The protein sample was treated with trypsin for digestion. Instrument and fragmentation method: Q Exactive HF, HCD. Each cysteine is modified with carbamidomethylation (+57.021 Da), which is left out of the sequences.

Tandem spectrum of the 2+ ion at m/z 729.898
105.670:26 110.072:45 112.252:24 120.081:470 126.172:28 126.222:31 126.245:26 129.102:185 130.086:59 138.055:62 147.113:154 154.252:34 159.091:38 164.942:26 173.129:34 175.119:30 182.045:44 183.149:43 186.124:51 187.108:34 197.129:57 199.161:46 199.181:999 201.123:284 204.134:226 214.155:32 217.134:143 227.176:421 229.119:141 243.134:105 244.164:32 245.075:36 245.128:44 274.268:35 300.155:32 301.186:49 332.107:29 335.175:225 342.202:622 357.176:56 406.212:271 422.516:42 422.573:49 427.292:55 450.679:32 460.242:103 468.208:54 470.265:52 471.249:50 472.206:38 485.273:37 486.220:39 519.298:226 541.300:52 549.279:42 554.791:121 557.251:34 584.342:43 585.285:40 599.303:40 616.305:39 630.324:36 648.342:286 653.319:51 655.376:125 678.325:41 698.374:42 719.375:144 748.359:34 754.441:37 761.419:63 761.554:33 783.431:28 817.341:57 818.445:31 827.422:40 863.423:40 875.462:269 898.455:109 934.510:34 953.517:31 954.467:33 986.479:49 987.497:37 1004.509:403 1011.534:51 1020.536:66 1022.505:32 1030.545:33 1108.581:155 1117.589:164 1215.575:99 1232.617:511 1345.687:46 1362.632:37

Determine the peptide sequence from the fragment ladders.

From precursor m/z 729.898 and charge 2+, the neutral mass comes to 1457.781 Da.

The y ladder begins at 19.018 (water plus a proton) and is read from the C-terminus:
y1 147.113: +128.095 = K
y2 204.134: +57.021 = G
y3 335.175: +131.041 = M
y4 406.212: +71.037 = A
y5 519.298: +113.086 = L/I
y6 648.342: +129.044 = E
y7 761.419: +113.077 = L/I
y8 875.462: +114.043 = N
y9 1004.509: +129.047 = E
y10 1117.589: +113.080 = L/I
y11 1232.617: +115.028 = D
From the last y ion up to MH+: 226.17 = a mass that would fit L/I + L/I

From a start of one proton (1.007), the b ions read from the N-terminal end:
b2 227.176: +226.169 = a mass that would fit L/I + L/I
b3 342.202: +115.026 = D
b(n) 698.374: +356.172 = a gap, not read here

That gives <gap 226.169>DLENLELAMGK; these steps do not settle the rest. Mass does not tell L from I, so L stands for either.

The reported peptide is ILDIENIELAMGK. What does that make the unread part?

- IL: calculated 226.168, observed 226.169
Its calculated mass is 1457.780 Da, and the precursor gives 1457.781.

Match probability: 99%
Assigned peaks: y(1)-H2O 129.102, y(1)-NH3 130.086, y(1) 147.113, y(2)-H2O 186.124, y(2)-NH3 187.108, a(2) 199.181, internal LD-CO 201.123, y(2) 204.134, b(2) 227.176, internal LD 229.119, internal IE 243.134, y(3) 335.175, b(3) 342.202, internal IEN 357.176, y(4) 406.212, internal DIEN 472.206, internal ENIE 486.220, y(5) 519.298, y(6)-H2O 630.324, y(6) 648.342, b(6) 698.374, y(7) 761.419, y(8) 875.462, y(9) 1004.509, y(10) 1117.589, y(11) 1232.617